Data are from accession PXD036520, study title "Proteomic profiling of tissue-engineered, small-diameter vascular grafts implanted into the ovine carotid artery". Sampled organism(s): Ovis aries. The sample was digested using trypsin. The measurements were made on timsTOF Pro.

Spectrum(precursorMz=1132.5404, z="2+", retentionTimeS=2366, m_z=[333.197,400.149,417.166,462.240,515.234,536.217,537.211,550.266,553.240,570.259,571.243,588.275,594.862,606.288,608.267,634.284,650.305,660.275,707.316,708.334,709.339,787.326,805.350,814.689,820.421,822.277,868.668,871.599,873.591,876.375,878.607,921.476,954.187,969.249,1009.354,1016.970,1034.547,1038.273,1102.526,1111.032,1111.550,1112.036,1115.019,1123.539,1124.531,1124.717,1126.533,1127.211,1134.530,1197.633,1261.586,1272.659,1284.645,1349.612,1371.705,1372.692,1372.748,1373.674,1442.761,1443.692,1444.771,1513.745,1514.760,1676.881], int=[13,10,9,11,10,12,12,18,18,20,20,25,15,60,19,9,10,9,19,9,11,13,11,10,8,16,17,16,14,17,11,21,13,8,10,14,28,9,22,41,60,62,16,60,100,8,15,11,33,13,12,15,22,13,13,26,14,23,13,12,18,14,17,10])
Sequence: QSNSK[Carbamyl]YAASSYLTLTGSEWK
Probability correct: 0.85
Alternatives: none of these - 0.15
Bonds covered: 12 of 19 | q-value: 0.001 | Neutral mass: 2263.066 Da | Residues the ladder does not order: Q1-S4, L14-T15, G16-S17, W19-K20
Peak identities:
606.288,y5
1123.539,p-H2O^2
1034.547,y9
588.275,b5
1284.645,y11
921.476,y8
570.259,b5-H2O
571.243,b5-NH3
1514.760,y14 13C
876.375,b8-NH3
1513.745,y14
1197.633,y10
333.197,y2
1371.705,y12
805.350,b7-NH3
462.240,y3
400.149,b4-NH3
417.166,b4
820.421,y7